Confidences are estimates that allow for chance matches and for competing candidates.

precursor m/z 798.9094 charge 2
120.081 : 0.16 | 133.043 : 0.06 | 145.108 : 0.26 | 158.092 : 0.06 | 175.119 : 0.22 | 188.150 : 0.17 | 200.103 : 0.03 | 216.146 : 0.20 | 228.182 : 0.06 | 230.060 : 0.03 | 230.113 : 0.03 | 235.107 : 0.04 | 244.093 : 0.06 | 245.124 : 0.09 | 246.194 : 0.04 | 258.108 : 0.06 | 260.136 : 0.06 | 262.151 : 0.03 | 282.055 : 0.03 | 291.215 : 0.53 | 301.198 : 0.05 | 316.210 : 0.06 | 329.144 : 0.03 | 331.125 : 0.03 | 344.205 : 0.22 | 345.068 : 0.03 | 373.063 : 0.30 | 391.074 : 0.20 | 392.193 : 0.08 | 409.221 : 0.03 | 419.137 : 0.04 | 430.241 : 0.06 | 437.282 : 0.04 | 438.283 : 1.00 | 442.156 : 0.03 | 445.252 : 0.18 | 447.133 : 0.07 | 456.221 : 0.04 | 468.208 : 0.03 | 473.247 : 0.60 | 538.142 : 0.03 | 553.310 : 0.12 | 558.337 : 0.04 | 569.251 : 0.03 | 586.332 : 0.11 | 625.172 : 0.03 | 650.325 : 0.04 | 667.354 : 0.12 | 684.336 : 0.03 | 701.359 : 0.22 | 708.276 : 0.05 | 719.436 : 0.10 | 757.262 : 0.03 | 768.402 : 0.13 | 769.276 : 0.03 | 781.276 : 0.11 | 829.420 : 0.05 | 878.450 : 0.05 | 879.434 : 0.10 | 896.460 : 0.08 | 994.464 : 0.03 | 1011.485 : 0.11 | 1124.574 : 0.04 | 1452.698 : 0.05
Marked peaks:
438.283  y2
473.247  b3
291.215  y1
145.108  intact tag
701.359  b5
344.205  b2
216.146  b1
445.252  a3
188.150  a1
120.081  Imm-F
768.402  y5
667.354  y4
553.310  y3
586.332  b4
1011.485  y7
879.434  y6-NH3
896.460  y6
316.210  a2
258.108  int QE
244.093  int DQ
829.420  b6
878.450  y6-H2O
558.337  a4
1124.574  y8
456.221  b3-NH3
650.325  y4-NH3
331.125  int TND
684.336  b5-NH3
230.113  int QT
994.464  y7-NH3
Likeliest peptide: (+144.10)-AQEIDQTNDFK(+144.10)
P(correct): 0.99
Chemical formula: C63[13C]6H109N17[15N]2O24; Calculated monoisotopic mass: 1595.8035 Da; Bonds covered: 10 of 10; Source protein: Isovaleryl-CoA dehydrogenase, mitochondrial (Ivd, Q9JHI5); Protein positions: 66-76; Species: Mus musculus; Measured neutral mass: 1595.804 Da; Order not fixed by the main ion series: none

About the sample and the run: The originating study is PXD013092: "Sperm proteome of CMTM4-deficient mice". Taxon: Mus musculus. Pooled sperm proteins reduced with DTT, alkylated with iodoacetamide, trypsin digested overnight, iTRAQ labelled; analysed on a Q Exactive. The sample: material: sperm; itraq mix: Cmtm4 knockout and wild type. For digestion, trypsin was used. Note that the instrument was Q Exactive.